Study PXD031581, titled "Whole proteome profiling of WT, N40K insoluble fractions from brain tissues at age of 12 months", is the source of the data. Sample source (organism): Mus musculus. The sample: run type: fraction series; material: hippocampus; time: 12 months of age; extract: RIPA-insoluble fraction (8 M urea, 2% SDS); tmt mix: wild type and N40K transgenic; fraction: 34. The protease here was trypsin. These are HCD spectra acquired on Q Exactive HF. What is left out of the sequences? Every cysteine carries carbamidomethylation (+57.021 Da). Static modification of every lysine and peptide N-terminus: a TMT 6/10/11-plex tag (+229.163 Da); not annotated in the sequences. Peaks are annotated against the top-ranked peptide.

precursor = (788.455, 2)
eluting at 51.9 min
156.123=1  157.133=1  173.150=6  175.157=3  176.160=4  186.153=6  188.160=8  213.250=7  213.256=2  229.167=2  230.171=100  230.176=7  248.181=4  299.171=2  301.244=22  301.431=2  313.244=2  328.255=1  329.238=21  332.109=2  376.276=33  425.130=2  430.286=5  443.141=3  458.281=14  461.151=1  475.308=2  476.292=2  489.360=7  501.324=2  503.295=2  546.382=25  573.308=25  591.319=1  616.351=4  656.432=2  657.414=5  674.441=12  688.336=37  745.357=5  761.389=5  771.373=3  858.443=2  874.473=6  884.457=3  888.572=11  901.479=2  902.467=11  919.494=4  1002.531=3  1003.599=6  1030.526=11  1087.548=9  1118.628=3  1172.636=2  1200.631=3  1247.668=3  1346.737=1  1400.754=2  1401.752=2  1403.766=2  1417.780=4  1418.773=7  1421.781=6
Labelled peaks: [(376.28, "y1 +K"), (489.36, "y2 +L"), (546.38, "y3 +G"), (674.44, "y4 +Q"), (888.57, "y6 +TL"), (1003.60, "y7 +D"), (1118.63, "y8 +D"), (1247.67, "y9 +E"), (329.24, "b1 +V"), (458.28, "b2 +E"), (573.31, "b3 +D"), (688.34, "b4 +D"), (902.47, "b6 +TL"), (1030.53, "b7 +Q"), (1087.55, "b8 +G"), (1200.63, "b9 +L"), (656.43, "y4-H2O"), (657.41, "y4-NH3"), (771.37, "b5-H2O"), (884.46, "b6-H2O"), (301.24, "a1"), (430.29, "a2"), (874.47, "a6"), (1002.53, "a7"), (1172.64, "a9"), (299.17, "int(LQG)"), (332.11, "int(DDT)"), (461.15, "int(EDDT)"), (230.17, "cleaved tag")]
Rank 1: VEDDTLQGLK, near certain
Modifications: only the fixed ones
Calculated mass: 1574.8921 Da
Backbone bonds with an ion: 8 of 9
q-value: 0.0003
Residues the ladder does not order: T5-L6